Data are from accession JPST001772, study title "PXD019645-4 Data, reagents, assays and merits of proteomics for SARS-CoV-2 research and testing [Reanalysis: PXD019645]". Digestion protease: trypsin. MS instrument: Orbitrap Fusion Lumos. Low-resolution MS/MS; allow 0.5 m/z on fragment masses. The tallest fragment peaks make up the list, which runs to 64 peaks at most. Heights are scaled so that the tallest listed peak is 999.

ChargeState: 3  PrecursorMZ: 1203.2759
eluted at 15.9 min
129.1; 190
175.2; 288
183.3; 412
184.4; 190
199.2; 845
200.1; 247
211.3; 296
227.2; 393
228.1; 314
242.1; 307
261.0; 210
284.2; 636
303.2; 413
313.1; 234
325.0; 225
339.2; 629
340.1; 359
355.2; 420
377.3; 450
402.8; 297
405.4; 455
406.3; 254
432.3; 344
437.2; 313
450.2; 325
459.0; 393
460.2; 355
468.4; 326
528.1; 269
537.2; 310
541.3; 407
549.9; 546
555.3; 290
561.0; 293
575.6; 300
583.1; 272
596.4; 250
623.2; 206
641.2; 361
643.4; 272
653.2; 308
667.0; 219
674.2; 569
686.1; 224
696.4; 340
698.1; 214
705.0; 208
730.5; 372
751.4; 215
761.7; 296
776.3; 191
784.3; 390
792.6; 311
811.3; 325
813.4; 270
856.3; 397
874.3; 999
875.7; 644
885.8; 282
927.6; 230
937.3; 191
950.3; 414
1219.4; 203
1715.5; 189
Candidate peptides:
* LLGAPLKLEDC(+57.02)ALQVSPSGYYLDTELSLEEQR, very strong, 99%
Modified residues: carbamidomethylation on C11 | Precursor mass error: -1.9 ppm | Share of listed intensity explained: 35% | Bonds covered: 16 of 31 | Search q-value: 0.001 | Precursor neutral mass: 3606.806 Da
Annotation: y1 at 175.2 | y2 at 303.2 | y3 at 432.3 | y4 at 561.0 | y5 at 674.2 | y7 at 874.3 | y10 at 1219.4 | y11++ at 667.0 | y16++ at 950.3 | b2 at 227.2 | b3 at 284.2 | b4 at 355.2 | b9++ at 468.4 | b12++ at 641.2 | b13++ at 698.1 | b15++ at 811.3 | a2 at 199.2 | b14++ or y6 at 761.7